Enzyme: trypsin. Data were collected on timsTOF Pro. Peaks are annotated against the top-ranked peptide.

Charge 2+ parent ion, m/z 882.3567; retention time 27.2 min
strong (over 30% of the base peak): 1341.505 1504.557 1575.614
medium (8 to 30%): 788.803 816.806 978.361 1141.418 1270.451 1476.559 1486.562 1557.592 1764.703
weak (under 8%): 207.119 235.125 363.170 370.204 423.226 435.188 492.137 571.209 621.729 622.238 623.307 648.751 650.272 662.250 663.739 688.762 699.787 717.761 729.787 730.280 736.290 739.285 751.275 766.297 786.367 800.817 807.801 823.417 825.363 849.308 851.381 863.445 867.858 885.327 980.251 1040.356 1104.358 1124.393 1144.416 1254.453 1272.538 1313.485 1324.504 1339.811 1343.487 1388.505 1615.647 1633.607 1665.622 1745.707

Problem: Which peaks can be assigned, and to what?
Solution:
int(AYAG) 363.170
y4 423.226
int(EAYA) 435.188
b4 492.137
b9^2+ 571.209
y6 623.307
b11-18^2+ 662.250
y7 786.367
b14-18^2+ 807.801
b14^2+ 816.806
b7 849.308
b8 978.361
b9-17 1124.393
b9 1141.418
b10 1270.451
b11 1341.505
a12 1476.559
b12-18 1486.562
b12 1504.557
b13-18 1557.592
b13 1575.614

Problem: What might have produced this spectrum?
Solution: DC[Carbamidomethyl]SEKNDEYEAYAGL, high

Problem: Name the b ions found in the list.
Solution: b4, b7, b8, b9, b10, b11, b12, b13 and b14.

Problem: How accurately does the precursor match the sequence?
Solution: The calculated m/z comes out at 882.3569, for an error of -0.2 ppm.